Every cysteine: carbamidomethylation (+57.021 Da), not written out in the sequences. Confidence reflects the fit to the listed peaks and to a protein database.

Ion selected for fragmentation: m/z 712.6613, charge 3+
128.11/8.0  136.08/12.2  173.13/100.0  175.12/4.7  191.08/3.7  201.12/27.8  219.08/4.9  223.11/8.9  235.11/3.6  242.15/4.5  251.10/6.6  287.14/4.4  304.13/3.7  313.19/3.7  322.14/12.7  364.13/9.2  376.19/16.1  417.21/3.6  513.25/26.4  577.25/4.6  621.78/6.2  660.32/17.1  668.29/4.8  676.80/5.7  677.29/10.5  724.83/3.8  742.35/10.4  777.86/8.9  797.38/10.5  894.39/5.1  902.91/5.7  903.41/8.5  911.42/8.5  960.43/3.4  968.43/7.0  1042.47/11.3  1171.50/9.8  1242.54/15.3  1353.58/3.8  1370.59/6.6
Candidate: SIMSYALQAEMNHFHSNR
Match probability: 0.99
Other contenders: none
Mods: none
Molecular formula: C91H138N28O28S2
Explained intensity: 91%
Precursor neutral mass: 2134.962 Da
Peaks accounted for: [(173.13, "a2"), (201.12, "b2"), (513.25, "y4"), (660.32, "y5"), (376.19, "y3"), (1242.54, "y10"), (322.14, "int(SYA)"), (136.08, "immonium Y"), (1042.47, "y8"), (677.29, "y11-NH3++"), (797.38, "y6"), (742.35, "y12++"), (1171.50, "y9"), (777.86, "y13++"), (223.11, "int(SY-CO)"), (903.41, "y15++ isotope"), (911.42, "y7"), (968.43, "y16++"), (1370.59, "y11"), (251.10, "int(SY)"), (621.78, "y10++"), (676.80, "y11-H2O++"), (902.91, "y15++"), (894.39, "y7-NH3"), (219.08, "int(MS)"), (175.12, "y1"), (577.25, "y9-H2O++"), (242.15, "int(LQ)"), (1353.58, "y11-NH3"), (304.13, "int(SYA-H2O)"), (313.19, "int(ALQ)"), (191.08, "int(MS-CO)"), (235.11, "int(YA)")]

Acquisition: Derived from Homo sapiens. The experiment used HCD for fragmentation.